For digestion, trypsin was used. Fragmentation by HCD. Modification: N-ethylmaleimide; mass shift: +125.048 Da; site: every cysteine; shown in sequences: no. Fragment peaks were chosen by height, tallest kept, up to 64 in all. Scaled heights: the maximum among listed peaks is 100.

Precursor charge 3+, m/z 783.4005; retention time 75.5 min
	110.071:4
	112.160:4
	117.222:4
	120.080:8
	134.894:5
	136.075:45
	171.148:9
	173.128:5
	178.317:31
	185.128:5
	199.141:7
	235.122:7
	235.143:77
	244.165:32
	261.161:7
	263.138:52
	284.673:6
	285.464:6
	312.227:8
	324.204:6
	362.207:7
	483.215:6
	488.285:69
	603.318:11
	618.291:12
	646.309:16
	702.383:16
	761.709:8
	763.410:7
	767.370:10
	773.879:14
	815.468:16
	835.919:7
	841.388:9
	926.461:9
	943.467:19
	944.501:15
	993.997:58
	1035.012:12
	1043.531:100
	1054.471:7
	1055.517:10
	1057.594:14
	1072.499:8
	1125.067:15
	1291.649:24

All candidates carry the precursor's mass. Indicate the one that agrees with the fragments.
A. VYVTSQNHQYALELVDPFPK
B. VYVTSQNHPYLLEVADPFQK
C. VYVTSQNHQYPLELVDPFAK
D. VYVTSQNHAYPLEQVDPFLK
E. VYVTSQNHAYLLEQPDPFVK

Chosen: A (VYVTSQNHQYALELVDPFPK).

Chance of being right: 99%
Labelled peaks: {"110.07": "H immonium", "120.08": "F immonium", "136.08": "Y immonium", "185.13": "internal-AL", "235.14": "a2", "244.17": "y2", "263.14": "b2", "362.21": "b3", "488.29": "y4", "603.32": "y5", "646.31": "b11++", "702.38": "y6", "767.37": "b13++", "815.47": "y7", "835.92": "y14++", "943.47": "y16++", "944.50": "y8", "994.00": "y17++", "1035.01": "y18-NH3++", "1043.53": "y18++", "1057.59": "y9", "1125.07": "y19++"}